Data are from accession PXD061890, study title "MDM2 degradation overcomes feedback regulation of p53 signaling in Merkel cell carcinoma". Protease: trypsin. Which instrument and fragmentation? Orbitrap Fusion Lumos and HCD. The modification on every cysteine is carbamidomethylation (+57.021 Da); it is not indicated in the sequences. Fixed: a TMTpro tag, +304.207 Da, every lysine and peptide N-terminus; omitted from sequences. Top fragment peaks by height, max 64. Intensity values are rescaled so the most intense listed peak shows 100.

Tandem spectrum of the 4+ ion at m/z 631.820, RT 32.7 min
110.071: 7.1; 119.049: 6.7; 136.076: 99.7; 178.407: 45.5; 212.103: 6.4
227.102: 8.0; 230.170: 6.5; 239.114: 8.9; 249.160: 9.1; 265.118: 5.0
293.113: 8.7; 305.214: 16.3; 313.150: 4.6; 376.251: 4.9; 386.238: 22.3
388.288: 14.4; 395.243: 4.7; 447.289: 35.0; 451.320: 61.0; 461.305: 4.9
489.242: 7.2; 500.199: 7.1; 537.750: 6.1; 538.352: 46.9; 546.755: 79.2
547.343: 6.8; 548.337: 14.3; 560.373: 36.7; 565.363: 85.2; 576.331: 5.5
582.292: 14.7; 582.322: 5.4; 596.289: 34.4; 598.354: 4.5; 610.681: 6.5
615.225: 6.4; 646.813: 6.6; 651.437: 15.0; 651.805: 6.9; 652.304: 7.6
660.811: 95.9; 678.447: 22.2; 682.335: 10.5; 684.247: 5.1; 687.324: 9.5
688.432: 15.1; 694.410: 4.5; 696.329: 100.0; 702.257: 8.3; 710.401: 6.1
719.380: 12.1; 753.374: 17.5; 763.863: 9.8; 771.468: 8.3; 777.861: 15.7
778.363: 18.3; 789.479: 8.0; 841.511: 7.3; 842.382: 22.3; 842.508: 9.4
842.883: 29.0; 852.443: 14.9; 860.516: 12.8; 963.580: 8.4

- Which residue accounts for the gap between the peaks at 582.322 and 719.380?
  Subtraction gives 137.058, which matches the residue mass of histidine (H) (137.059).

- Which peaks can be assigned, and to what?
  451.320 y1; 565.363 y2; 678.447 y3; 841.511 y4; 582.322 b2; 719.380 b3; 489.242 b6++; 546.755 b7++; 596.289 b8++; 660.811 b9++; 696.329 b10++; 777.861 b11++; 842.382 b12++; 548.337 y2-NH3; 537.750 b7-H2O++; 651.805 b9-H2O++; 652.304 b9-NH3++; 687.324 b10-H2O++; 265.118 internal-YE-CO; 293.113 internal-YE; 110.071 Imm-H; 136.076 Imm-Y; 305.214 whole tag; 778.363 b11++ M+1; 842.883 b12++ M+1

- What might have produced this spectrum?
  NYHSGNDVEAYEYLNK, secure, 99%
Likely interfering peptide: AALQTAPESADDSPSQLSK, 4+, precursor 631.84. Ions: 447.289 b2; 538.352 y2; 560.373 b3; 651.437 y3; 688.432 b4; 789.479 b5; 860.516 b6; 963.580 y6